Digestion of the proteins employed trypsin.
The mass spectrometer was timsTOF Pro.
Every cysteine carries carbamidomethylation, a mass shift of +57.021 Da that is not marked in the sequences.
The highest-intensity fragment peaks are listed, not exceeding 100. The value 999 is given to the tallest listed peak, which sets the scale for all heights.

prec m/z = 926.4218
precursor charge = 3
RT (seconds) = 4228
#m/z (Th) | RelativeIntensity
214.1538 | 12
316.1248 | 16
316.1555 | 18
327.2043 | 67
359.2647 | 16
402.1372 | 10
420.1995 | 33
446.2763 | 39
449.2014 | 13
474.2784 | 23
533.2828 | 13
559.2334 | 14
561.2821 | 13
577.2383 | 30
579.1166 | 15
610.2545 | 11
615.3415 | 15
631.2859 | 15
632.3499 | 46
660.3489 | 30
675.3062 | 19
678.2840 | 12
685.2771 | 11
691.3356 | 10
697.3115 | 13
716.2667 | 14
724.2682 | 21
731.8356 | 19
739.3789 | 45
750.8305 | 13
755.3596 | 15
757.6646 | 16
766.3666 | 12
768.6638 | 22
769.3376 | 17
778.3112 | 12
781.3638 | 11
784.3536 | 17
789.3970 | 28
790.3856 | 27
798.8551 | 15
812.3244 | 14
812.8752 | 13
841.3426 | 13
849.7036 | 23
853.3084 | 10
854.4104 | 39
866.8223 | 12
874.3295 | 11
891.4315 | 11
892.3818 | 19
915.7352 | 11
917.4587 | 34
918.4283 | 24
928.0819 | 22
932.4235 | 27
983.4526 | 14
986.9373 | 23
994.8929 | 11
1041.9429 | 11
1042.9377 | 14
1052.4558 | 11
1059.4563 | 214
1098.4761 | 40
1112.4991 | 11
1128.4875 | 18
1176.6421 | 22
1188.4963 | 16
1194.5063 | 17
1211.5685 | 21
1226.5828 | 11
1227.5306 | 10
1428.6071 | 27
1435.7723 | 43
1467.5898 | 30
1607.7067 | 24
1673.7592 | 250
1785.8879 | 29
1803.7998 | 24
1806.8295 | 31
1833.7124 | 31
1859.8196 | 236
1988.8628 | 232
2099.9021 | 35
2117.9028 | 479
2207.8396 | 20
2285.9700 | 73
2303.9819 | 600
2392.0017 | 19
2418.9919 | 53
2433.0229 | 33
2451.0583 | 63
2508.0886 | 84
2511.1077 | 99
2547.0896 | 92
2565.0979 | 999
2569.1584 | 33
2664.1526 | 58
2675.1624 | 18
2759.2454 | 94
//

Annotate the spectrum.
* 359.2647 = y3
* 739.3789 = y6
* 854.4104 = y7
* 983.4526 = y8
* 1098.4761 = y9
* 1211.5685 = y10
* 731.8356 = y12²⁺
* 1673.7592 = y14
* 1859.8196 = y16
* 1988.8628 = y17
* 2117.9028 = y18
* 1059.4563 = y18²⁺
* 2303.9819 = y19
* 2451.0583 = y20
* 2508.0886 = y21
* 2565.0979 = y22
* 2664.1526 = y23
* 327.2043 = b4
* 660.3489 = b6
* 789.3970 = b7
* 918.4283 = b8
* 2418.9919 = b21
* 2099.9021 = y18-H2O
* 2285.9700 = y19-H2O
* 2433.0229 = y20-H2O
* 2547.0896 = y22-H2O

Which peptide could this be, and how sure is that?
LVGGFWEEGEPNNHIDEDCGYIVK
Probability: 99%

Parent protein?
Zgc:174904 (LOC110496205, A0A8C7V258, Oncorhynchus mykiss), residues 252 to 275 (shared; other genes: 2).